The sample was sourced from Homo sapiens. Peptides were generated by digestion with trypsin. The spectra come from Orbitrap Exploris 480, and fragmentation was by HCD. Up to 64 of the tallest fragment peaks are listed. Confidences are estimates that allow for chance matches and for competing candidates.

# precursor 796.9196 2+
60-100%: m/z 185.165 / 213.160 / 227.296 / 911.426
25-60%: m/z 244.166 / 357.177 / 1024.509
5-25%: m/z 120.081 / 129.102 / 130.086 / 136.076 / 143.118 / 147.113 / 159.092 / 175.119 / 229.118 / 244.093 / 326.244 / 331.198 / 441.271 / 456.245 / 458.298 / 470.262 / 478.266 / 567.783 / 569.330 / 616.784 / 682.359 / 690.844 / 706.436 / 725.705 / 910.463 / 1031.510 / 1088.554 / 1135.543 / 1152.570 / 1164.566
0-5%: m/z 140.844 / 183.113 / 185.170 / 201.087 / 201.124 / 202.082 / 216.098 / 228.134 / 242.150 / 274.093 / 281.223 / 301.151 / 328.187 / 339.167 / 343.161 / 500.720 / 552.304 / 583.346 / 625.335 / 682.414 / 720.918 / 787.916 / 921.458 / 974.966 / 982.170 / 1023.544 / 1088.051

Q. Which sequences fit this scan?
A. LVIDQIDNGFFSPK
Confidence: 0.99
Close rivals: n/a

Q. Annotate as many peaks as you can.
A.
immonium F: 120.081
y1-H2O: 129.102
y1-NH3: 130.086
y1: 147.113
a2: 185.165
int. ID-CO: 201.124
b2: 213.160
int. DQ-CO: 216.098
int. ID: 229.118
int. QI: 242.150
int. DQ: 244.093
y2: 244.166
b3: 326.244
int. VID: 328.187
y3: 331.198
int. IDN: 343.161
int. IDQ: 357.177
b4: 441.271
int. VIDQ: 456.245
int. IDQI: 470.262
y4: 478.266
b5-NH3: 552.304
y10-H2O 2+: 567.783
b5: 569.330
y5: 625.335
y6: 682.359
b6: 682.414
y12 2+: 690.844
parent-H2O 2+: 787.916
y8: 911.426
y9: 1024.509
y10-NH3: 1135.543
y10: 1152.570